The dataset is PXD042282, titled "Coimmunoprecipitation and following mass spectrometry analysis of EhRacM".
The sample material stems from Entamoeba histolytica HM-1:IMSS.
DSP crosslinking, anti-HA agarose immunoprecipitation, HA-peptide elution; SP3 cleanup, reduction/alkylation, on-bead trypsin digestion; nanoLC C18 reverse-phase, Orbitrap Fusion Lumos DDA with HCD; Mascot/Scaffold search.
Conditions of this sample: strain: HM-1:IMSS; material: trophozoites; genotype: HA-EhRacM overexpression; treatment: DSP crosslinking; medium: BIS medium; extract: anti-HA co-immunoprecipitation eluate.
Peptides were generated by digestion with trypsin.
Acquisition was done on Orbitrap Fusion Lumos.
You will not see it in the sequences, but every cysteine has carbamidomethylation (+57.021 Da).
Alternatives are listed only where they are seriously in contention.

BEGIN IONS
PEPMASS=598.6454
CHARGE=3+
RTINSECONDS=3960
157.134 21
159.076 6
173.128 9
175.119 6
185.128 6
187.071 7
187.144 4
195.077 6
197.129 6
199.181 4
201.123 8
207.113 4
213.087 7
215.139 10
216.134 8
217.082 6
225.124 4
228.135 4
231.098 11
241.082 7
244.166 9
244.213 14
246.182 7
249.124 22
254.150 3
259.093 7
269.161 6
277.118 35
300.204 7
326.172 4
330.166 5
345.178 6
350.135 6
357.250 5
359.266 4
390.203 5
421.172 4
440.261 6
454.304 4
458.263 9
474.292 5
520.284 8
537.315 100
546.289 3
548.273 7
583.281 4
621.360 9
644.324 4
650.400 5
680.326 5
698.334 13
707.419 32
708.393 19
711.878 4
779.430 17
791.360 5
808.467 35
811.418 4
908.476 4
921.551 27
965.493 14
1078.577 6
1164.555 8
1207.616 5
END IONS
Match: EEISKEIGEASFDIVK
Match confidence: 0.99
Error: +2.7 ppm; Explained intensity: 25%; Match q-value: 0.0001; Organism: Entamoeba histolytica
Matched peaks: 246.182 = y2; 359.266 = y3; 474.292 = y4; 621.360 = y5; 708.393 = y6; 779.430 = y7; 908.476 = y8; 965.493 = y9; 1078.577 = y10; 1207.616 = y11; 711.878 = y13++; 259.093 = b2; 241.082 = b2-H2O; 698.334 = b6-H2O; 811.418 = b7-H2O; 231.098 = a2; 330.166 = int. EIS; 345.178 = int. SKE; 350.135 = int. SFD; 421.172 = int. ASFD; 458.263 = int. EISK